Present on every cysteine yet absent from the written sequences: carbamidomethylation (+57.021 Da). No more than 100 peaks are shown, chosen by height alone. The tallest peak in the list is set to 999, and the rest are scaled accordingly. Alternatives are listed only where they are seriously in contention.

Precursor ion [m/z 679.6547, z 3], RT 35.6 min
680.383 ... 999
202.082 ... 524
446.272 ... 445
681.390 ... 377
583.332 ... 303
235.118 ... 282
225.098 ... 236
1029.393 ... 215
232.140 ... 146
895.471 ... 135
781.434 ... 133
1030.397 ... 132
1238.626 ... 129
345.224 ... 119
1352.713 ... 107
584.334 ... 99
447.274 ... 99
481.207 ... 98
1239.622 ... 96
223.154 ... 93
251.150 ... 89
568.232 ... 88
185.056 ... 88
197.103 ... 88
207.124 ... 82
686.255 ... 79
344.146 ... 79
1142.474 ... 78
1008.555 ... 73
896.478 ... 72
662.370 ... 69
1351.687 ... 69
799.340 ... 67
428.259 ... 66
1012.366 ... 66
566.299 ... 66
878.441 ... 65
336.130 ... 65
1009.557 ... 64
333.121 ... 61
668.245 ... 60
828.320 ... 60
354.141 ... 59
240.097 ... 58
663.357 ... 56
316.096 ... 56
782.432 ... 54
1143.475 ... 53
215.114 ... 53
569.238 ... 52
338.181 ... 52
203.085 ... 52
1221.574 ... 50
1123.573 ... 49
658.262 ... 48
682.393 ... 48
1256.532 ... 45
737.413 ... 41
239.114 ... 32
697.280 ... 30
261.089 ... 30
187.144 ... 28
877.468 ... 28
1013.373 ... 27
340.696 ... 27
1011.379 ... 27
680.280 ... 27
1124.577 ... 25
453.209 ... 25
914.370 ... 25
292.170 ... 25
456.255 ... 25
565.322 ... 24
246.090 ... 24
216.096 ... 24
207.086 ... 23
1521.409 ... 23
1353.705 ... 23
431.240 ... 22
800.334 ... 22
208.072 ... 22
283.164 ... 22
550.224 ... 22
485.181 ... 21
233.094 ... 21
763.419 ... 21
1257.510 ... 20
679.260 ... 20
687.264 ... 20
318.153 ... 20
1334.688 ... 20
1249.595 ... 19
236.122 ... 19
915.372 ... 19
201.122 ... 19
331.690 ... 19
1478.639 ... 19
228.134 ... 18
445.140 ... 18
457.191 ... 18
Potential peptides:
#1 SNMESHLDDLNTPHTIGR - 99%
Theoretical neutral mass: 2035.9382 Da
Bonds covered: 13 of 17
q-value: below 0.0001
Organism: Leishmania mexicana
Neutral mass: 2035.942 Da
Order not fixed by the main ion series: S1-N2, E4-H6, G17-R18
Identified fragments:
mz,ion
232.140,y2
345.224,y3
446.272,y4
583.332,y5
292.170,y5^2+
340.696,y6^2+
781.434,y7
895.471,y8
1008.555,y9
1123.573,y10
1238.626,y11
1351.687,y12
202.082,b2
333.121,b3
686.255,b6
799.340,b7
914.370,b8
1029.393,b9
1142.474,b10
1256.532,b11
215.114,y2-NH3
428.259,y4-H2O
565.322,y5-H2O
566.299,y5-NH3
283.164,y5-H2O^2+
662.370,y6-H2O
663.357,y6-NH3
331.690,y6-H2O^2+
763.419,y7-H2O
877.468,y8-H2O
878.441,y8-NH3
1221.574,y11-NH3
1334.688,y12-NH3
185.056,b2-NH3
316.096,b3-NH3
445.140,b4-NH3
668.245,b6-H2O
1011.379,b9-H2O
1012.366,b9-NH3
658.262,a6
197.103,int. SH-CO
207.086,int. SH-H2O
207.124,int. PH-CO
216.096,int. NT
223.154,int. HL-CO
225.098,int. SH
228.134,int. LN
233.094,int. ME-CO
235.118,int. PH
239.114,int. HT
246.090,int. NM
251.150,int. HL
261.089,int. ME
336.130,int. ESH-H2O
338.181,int. SHL
344.146,int. LDD
354.141,int. ESH
453.209,int. SHLD
481.207,int. HLDD
485.181,int. MESH
203.085,b2 isotope
236.122,int. PH isotope
447.274,y4 isotope
584.334,y5 isotope
687.264,b6 isotope
782.432,y7 isotope
896.478,y8 isotope
915.372,b8 isotope
1009.557,y9 isotope
1013.373,b9-NH3 isotope
1030.397,b9 isotope
1124.577,y10 isotope
1143.475,b10 isotope
1239.622,y11 isotope

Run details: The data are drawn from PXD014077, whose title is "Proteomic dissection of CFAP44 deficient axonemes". The sample was taken from Leishmania mexicana MHOM/GT/2001/U1103. The study asks how loss of the axonemal protein CFAP44 changes the protein composition of the Leishmania mexicana flagellar axoneme. Flagellar skeletons were purified from CFAP44 knockout promastigotes and the parental Cas9 T7 line and compared by label-free quantitative proteomics. Experimental condition: strain: MHOM/GT/2001/U1103 Cas9 T7; material: flagellar skeletons (axonemes) of promastigotes; genotype: parental (Cas9 T7); extract: detergent- and salt-insoluble flagellar skeleton fraction. Digested with trypsin. These are HCD spectra acquired on Q Exactive.